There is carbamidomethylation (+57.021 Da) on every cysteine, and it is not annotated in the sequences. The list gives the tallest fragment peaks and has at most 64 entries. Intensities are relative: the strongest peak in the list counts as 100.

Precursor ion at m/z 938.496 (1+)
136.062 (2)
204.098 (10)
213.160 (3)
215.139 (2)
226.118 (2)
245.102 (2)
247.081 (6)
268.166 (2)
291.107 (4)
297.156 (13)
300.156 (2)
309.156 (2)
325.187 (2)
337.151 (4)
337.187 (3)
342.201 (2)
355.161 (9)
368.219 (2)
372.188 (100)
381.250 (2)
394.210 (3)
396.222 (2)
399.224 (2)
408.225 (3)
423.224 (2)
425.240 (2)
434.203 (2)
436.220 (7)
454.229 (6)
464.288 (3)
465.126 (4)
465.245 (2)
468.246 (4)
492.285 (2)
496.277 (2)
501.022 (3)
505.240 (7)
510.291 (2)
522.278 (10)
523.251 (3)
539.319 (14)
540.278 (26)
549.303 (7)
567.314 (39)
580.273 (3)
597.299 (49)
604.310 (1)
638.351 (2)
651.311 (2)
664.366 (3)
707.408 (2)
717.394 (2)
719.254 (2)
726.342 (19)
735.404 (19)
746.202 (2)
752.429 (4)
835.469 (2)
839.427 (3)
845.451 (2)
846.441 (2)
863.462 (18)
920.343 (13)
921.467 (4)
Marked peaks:
  204.098 y2
  372.188 y4
  540.278 y6
  597.299 y7
  726.342 y8
  839.427 y9
  213.160 b2
  342.201 b3
  399.224 b4
  496.277 b5
  567.314 b6
  664.366 b7
  735.404 b8
  863.462 b9
  523.251 y6-NH3
  580.273 y7-NH3
  549.303 b6-H2O
  717.394 b8-H2O
  845.451 b9-H2O
  846.441 b9-NH3
  539.319 a6
  707.408 a8
  835.469 a9
  921.467 precursor-NH3
  226.118 internal GPA
  297.156 internal PAQ
  300.156 internal LEG
  337.187 internal PAPA
  355.161 internal EGPA
  465.245 internal PAPAQ
ID: VLEGPAPAQG - near certain, 99%
PTMs: none
Theoretical neutral mass: 937.4869 Da
Intensity explained: 76%
Cleavages seen: 9 of 9
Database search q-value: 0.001
Source protein: Apolipoprotein C-I (APOC1, P02654)
Protein's organism: Homo sapiens
Precursor neutral mass: 937.489 Da
Residues the ladder does not order: none

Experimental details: Organism: Homo sapiens. Sample details: strain: A375; material: melanoma cells; genotype: wild type; extract: MHC class I immunopeptides (mild acid elution); method: Orbitrap Astral, data dependent acquisition. Measurement was carried out with no protease digestion. Fragmented using HCD.